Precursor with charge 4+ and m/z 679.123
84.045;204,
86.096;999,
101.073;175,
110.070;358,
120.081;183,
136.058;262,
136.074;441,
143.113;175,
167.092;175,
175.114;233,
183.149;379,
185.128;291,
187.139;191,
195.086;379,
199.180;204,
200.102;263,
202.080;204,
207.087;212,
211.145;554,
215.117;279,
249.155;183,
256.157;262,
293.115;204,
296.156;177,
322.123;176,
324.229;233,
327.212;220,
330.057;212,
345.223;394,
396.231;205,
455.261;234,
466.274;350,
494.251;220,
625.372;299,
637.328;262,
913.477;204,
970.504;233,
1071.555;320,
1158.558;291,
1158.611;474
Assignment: LAAAQAVPLLISGGVGHSTGYLYEAVR
Posterior probability: 90%
Competing matches: none in contention
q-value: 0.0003
Observed mass: 2712.463 Da
Ions assigned:
84.045;204 imm(E-18),
86.096;999 imm(L/I),
101.073;175 ?,
110.070;358 imm(H),
120.081;183 ?,
136.058;262 ?,
136.074;441 imm(Y),
143.113;175 ?,
167.092;175 ?,
175.114;233 ?,
183.149;379 ?,
185.128;291 b(2),
187.139;191 ?,
195.086;379 ?,
199.180;204 ?,
200.102;263 ?,
202.080;204 int. SGG,
207.087;212 ?,
211.145;554 ?,
215.117;279 ?,
249.155;183 ?,
256.157;262 ?,
293.115;204 ?,
296.156;177 ?,
322.123;176 ?,
324.229;233 int. PLL,
327.212;220 y(3)-18,
330.057;212 ?,
345.223;394 y(3),
396.231;205 ?,
455.261;234 b(5),
466.274;350 ?,
494.251;220 ?,
625.372;299 b(7),
637.328;262 y(5),
913.477;204 y(7),
970.504;233 y(8),
1071.555;320 y(9),
1158.558;291 ?,
1158.611;474 ?

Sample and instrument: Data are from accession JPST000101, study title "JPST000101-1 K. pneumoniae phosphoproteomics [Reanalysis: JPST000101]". This sample is of Klebsiella pneumoniae origin. Phosphoproteomics of bacteria using a phosphopeptide enrichment protocol designed to identify over 1000 phosphopeptides from a single bacterial sample, used to define serine/threonine phosphorylation motifs. Conditions of this sample: extract: phosphopeptide enrichment. Proteins were digested with trypsin. Acquisition was done on TripleTOF 5600.